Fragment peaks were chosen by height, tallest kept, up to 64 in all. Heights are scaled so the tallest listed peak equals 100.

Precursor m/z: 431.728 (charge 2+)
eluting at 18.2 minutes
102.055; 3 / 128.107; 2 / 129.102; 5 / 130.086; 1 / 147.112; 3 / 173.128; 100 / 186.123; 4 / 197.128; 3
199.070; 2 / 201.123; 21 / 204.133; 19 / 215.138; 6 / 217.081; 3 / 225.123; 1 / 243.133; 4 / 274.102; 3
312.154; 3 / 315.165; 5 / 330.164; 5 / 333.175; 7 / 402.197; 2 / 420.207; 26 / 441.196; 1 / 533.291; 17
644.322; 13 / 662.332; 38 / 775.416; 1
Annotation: 102.055 (E immonium), 129.102 (y1-H2O), 130.086 (y1-NH3), 147.112 (y1), 173.128 (a2), 186.123 (y2-H2O), 199.070 (int SE-H2O), 201.123 (b2), 204.133 (y2), 215.138 (int LE-CO), 217.081 (int SE), 225.123 (int LE-H2O), 243.133 (int LE), 274.102 (int SEG), 312.154 (b3-H2O), 315.165 (y3-H2O), 330.164 (b3), 333.175 (y3), 402.197 (y4-H2O), 420.207 (y4), 533.291 (y5), 644.322 (y6-H2O), 662.332 (y6), 775.416 (y7)
Best candidate: SLEISEGK, 99%
Elemental formula: C36H63N9O15 | Monoisotopic mass: 861.4444 Da | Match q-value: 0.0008 | Protein: Tropomyosin-like (LOC116303629, A0A6P8IPS3) | Residues: 164-171 | Order taken from the database: none

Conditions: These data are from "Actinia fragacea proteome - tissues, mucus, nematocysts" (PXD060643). Species: Actinia fragacea. Sample conditions: extract: SDT buffer protein extract, trypsin digest. Proteolysis was carried out with trypsin. Spectra were acquired by HCD fragmentation; the instrument was Q Exactive HF.